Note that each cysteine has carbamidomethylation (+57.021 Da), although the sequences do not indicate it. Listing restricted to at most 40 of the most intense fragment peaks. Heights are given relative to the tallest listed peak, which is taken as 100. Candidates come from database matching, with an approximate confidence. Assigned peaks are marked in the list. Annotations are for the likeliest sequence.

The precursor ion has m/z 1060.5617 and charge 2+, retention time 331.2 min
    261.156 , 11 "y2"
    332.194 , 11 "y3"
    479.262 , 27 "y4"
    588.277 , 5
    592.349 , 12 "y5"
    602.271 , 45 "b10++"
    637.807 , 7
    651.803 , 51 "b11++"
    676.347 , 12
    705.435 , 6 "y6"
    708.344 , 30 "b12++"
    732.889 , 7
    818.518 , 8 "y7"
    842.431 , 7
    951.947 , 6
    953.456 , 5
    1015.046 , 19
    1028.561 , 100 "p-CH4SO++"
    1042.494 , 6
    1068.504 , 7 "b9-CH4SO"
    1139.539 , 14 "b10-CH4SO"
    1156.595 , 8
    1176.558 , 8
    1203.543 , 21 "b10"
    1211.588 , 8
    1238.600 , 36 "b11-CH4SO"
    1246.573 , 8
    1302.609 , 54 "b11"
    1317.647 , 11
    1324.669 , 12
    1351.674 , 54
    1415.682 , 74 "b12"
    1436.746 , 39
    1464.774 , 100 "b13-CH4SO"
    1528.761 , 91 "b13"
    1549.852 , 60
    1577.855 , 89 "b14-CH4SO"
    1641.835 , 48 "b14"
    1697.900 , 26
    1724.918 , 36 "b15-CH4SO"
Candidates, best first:
1. M[Oxidation]LNEDELRDAVLLIFANK - fairly high, 90%
PTMs: oxidation on M1
Molecular formula: C93H154N24O30S
Calculated mass: 2119.0983 Da
Bonds covered: 7 of 17
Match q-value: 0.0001
Taxon: Toxoplasma gondii
Measured neutral mass: 2119.109 Da

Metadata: Organisms in this study: Homo sapiens and Toxoplasma gondii RH. The sample: strain: RH AP2XII-1 mAID / AP2XI-2 mAID; material: infected human foreskin fibroblast cells; genotype: AP2XII-1 and AP2XI-2 conditional double knockdown (auxin-inducible degron); treatment: indole-3-acetic acid (AP2 depletion); time: 48 h; medium: DMEM with 10% fetal bovine serum. The digesting enzyme was trypsin. Instrument = Q Exactive HF.